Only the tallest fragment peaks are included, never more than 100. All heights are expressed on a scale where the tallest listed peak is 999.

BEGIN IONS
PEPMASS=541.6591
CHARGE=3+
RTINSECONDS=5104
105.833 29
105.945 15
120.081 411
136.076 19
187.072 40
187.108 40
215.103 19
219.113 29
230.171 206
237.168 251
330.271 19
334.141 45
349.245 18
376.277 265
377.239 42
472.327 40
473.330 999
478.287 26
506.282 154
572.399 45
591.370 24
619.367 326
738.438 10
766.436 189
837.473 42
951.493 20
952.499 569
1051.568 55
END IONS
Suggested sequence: (tmt)-FELFADVVPK(tmt)
Match confidence: secure
Calculated mass: 1621.9485 Da; Mass error: +4.3 ppm; Matched intensity: 96%; Bonds covered: 9 of 9; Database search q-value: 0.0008; Measured neutral mass: 1621.955 Da; Order not shown by the fragments: none
Matched peaks: [(376.277, "y1+"), (473.330, "y2+"), (237.168, "y2++"), (572.399, "y3+"), (377.239, "b1+"), (506.282, "b2+"), (619.367, "b3+"), (766.436, "b4+"), (837.473, "b5+"), (952.499, "b6+"), (1051.568, "b7+"), (349.245, "a1+"), (478.287, "a2+"), (591.370, "a3+"), (738.438, "a4+"), (187.072, "AD internal"), (187.108, "DV-CO internal"), (215.103, "DV internal"), (219.113, "FA internal"), (334.141, "FAD internal"), (120.081, "F immonium"), (230.171, "tag ion")]

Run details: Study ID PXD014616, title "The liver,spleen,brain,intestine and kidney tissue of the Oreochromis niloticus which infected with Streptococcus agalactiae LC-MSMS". The sample was prepared from Oreochromis niloticus niloticus. Experimental condition: fraction: 5. Digestion was done with trypsin. Instrument: Q Exactive; fragmentation: HCD.